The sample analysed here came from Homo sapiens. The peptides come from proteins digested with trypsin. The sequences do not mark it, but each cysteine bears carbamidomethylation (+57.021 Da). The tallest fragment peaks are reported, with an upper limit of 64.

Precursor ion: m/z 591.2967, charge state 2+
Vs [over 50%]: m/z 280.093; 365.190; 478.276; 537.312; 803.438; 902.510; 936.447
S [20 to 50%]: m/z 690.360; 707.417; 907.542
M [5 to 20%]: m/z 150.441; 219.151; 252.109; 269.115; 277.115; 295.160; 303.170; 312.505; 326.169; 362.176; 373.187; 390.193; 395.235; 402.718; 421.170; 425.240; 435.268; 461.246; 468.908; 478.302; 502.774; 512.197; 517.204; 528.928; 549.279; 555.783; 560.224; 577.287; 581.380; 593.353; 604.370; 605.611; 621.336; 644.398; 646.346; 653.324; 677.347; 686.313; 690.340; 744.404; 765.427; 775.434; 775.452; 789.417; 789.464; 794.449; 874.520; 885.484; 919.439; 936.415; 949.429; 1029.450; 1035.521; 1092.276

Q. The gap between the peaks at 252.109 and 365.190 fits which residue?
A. Gap of 113.081 observed, consistent with residue mass 113.084 for leucine or isoleucine (L/I).

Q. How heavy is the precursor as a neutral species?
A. The calculation (m/z − 1.00728) × 2 returns 1180.579 Da.

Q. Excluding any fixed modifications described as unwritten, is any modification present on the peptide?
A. None to report.

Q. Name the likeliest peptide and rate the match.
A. NHLLPDIVTC
Confidence in the match: fairly confident

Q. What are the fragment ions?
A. {"b2": 252.109, "y2": 280.093, "internal-LPD": 326.169, "b3": 365.190, "internal-PDIV": 425.240, "b4-NH3": 461.246, "b4": 478.276, "y6-H2O": 686.313, "b6": 690.360, "b7": 803.438, "b8-NH3": 885.484, "b8": 902.510}

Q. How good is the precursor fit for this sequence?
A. The calculated m/z comes out at 591.3028, for an error of -10.3 ppm.